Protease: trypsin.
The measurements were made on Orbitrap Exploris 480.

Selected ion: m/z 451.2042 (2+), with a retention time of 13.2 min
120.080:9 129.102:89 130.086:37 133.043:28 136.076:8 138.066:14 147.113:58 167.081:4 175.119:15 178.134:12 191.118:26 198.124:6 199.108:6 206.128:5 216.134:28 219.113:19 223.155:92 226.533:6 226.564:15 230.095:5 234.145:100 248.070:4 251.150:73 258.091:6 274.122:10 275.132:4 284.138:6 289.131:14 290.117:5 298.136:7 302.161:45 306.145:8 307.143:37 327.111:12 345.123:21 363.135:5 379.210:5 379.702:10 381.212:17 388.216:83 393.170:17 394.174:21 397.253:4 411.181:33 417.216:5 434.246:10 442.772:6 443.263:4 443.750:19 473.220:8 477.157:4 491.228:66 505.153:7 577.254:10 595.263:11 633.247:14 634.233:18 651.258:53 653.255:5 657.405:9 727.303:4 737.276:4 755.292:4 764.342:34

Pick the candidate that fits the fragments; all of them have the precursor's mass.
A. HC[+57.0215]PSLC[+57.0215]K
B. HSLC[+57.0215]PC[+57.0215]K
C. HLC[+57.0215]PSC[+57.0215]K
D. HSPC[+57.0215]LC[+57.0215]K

C fits best. Count the b and y ions that match: 6 for A, 6 for B, 11 for C and 6 for D.

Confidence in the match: confident
Assigned peaks:
- 147.113: y1
- 307.143: y2
- 394.174: y3
- 491.228: y4
- 651.258: y5
- 764.342: y6
- 251.150: b2
- 411.181: b3
- 595.263: b5
- 298.136: b5 2+
- 755.292: b6
- 129.102: y1-H2O
- 130.086: y1-NH3
- 290.117: y2-NH3
- 473.220: y4-H2O
- 633.247: y5-H2O
- 634.233: y5-NH3
- 393.170: b3-H2O
- 577.254: b5-H2O
- 289.131: b5-H2O 2+
- 223.155: a2
- 727.303: a6
- 230.095: internal-C[+57.0215]P-CO
- 248.070: internal-SC[+57.0215]
- 258.091: internal-C[+57.0215]P
- 274.122: internal-LC[+57.0215]
- 327.111: internal-C[+57.0215]PS-H2O
- 345.123: internal-C[+57.0215]PS
- 505.153: internal-C[+57.0215]PSC[+57.0215]
- 133.043: imm. C(cam)